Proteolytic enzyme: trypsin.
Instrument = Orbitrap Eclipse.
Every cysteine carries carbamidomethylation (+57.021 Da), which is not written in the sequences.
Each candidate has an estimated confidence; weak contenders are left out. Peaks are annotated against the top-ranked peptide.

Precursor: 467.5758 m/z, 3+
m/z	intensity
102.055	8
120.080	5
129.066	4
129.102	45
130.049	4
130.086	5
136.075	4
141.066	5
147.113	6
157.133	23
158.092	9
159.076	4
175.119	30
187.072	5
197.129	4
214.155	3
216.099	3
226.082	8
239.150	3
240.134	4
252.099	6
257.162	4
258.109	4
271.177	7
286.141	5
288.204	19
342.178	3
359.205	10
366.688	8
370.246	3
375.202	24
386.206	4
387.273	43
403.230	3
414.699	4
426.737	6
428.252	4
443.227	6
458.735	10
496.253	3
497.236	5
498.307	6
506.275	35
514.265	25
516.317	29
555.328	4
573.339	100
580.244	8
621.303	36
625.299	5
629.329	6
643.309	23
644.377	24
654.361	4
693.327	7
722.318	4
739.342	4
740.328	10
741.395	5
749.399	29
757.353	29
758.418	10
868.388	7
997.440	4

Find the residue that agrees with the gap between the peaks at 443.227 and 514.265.
Observed 71.038, residue mass 71.037, matched to alanine (A).

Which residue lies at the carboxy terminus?
Residue: arginine (R).

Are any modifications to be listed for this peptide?
No modifications to list.

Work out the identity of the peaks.
  102.06 immonium E
  120.08 b2-H2O 2+
  129.07 internal GA
  158.09 y1-NH3
  159.08 internal EG-CO
  175.12 y1
  187.07 internal EG
  239.15 b2-H2O
  240.13 b2-NH3
  257.16 b2
  258.11 internal QE
  271.18 y2-NH3
  286.14 internal GEV
  288.20 y2
  370.25 y3-NH3
  386.21 b3
  387.27 y3
  414.70 b8 2+
  443.23 b4
  496.25 b5-H2O
  497.24 b5-NH3
  498.31 y4-H2O
  514.27 b5
  516.32 y4
  555.33 y5-H2O
  573.34 y5
  625.30 b6-H2O
  643.31 b6
  644.38 y6
  739.34 b7-H2O
  740.33 b7-NH3
  741.40 y7-NH3
  757.35 b7
  758.42 y7
  868.39 b9-NH3

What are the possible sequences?
KQEGAENAGEVLR (99%)